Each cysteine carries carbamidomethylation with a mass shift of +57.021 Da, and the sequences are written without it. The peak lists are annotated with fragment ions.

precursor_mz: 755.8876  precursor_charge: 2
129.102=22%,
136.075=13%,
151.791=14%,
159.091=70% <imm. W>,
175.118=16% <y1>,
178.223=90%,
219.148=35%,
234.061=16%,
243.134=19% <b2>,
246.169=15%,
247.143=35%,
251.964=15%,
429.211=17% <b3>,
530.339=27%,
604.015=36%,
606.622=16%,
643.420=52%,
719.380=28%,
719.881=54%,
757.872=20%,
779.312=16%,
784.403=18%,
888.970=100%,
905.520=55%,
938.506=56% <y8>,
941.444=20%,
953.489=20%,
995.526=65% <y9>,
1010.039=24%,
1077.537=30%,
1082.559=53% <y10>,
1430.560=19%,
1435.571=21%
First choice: ELWSGPATFVFTR
Estimated confidence: good, 90%
Chemical formula: C72H103N17O19
Theoretical neutral mass: 1509.7616 Da
Intensity explained: 27%
Cleavages seen: 5 of 12
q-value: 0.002
Source protein: ATP synthase epsilon chain (atpC, A0R1Z9)
Position in protein: 14-26
Protein's organism: Mycolicibacterium smegmatis
Neutral mass: 1509.761 Da

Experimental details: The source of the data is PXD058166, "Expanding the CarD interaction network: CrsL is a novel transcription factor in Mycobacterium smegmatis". organism=Mycolicibacterium smegmatis. Sample details: material: cells; genotype: CarD-FLAG; treatment: anhydrotetracycline induction; dose: 1 ng/mL anhydrotetracycline; time: exponential phase (6 h); medium: Middlebrook 7H9 with 0.2% glycerol and 0.05% Tween 80; extract: anti-FLAG immunoprecipitation eluate. For digestion, trypsin was used. Mass spectrometer: Orbitrap Fusion Lumos. Fragmentation method: HCD.